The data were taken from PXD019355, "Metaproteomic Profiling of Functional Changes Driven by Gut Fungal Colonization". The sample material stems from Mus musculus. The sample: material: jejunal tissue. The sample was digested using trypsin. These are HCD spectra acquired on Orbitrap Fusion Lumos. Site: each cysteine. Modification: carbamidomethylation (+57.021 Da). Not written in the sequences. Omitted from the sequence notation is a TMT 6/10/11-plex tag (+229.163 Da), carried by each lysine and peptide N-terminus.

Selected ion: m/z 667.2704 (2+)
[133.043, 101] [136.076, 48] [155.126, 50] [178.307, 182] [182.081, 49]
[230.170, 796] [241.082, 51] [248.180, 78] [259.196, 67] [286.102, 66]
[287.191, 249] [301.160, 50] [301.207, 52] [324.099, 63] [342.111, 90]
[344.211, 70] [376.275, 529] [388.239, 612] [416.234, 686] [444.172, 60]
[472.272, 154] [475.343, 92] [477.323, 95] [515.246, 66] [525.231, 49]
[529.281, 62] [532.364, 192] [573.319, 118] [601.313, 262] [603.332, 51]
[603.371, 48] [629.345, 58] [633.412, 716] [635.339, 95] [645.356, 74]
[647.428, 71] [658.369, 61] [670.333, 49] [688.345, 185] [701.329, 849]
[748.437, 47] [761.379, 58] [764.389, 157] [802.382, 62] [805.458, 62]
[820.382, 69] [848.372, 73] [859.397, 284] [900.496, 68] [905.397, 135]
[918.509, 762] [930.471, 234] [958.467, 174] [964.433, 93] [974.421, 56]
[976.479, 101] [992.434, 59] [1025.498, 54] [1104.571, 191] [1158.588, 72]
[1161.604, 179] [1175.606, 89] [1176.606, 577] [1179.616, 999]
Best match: NQESCGSCY
Reliability: fairly confident
Formula: C49[13C]4H81N14[15N]O21S2
Error: -1.1 ppm
Protein match: Dipeptidyl peptidase 1 (Ctsc, P97821)
Ions assigned: 230.17 (cleaved tag), 601.31 (b(3)), 688.35 (b(4)), 472.27 (b(2)), 905.40 (b(6)), 573.32 (a(3)), 133.04 (immonium C(cam)), 964.43 (a(7)), 342.11 (y(2)), 848.37 (b(5)), 344.21 (b(1)), 820.38 (a(5)), 324.10 (y(2)-H2O), 992.43 (b(7)), 974.42 (b(7)-H2O), 182.08 (y(1)), 670.33 (b(4)-H2O), 136.08 (immonium Y)